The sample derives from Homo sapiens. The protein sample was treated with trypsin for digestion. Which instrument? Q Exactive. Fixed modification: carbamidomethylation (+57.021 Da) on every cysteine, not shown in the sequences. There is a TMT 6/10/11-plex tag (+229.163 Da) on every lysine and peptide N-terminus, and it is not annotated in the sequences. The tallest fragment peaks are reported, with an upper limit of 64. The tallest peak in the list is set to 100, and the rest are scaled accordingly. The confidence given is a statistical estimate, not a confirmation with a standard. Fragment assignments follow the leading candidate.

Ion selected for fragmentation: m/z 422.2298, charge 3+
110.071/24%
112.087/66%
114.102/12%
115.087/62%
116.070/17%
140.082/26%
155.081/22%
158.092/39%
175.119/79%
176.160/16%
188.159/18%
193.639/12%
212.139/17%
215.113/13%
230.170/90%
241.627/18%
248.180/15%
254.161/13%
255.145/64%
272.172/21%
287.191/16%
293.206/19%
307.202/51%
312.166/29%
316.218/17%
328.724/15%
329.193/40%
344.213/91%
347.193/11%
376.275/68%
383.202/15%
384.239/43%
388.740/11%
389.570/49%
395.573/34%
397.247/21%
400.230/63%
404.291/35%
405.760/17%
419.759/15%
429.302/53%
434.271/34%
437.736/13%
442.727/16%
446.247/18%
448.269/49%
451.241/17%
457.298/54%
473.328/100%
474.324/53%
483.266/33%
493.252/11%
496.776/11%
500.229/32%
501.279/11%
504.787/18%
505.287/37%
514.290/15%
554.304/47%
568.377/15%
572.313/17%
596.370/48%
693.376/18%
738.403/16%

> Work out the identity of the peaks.
y1 +R = 175.119; y2 +P = 272.172; y3 +G = 329.193; y4 +A = 400.230; b1 +G = 287.191; b2 +G = 344.213; b3 +L = 457.298; b4^2+ +R = 307.202; y1-17 = 158.092; y2-18 = 254.161; y2-17 = 255.145; y3-17 = 312.166; y4-17 = 383.202; y5-98 = 483.266; y6-98 = 554.304; b4-17 = 596.370; b6-98^2+ = 384.239; b7-98^2+ = 419.759; b8-98^2+ = 448.269; a2 = 316.218; a3 = 429.302; precursor-98^3+ = 389.570; internal GP = 155.081; immonium R-17 = 112.087; tag ion = 230.170

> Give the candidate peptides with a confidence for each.
GGLRAT(ph)AGPR
Probability: 0.99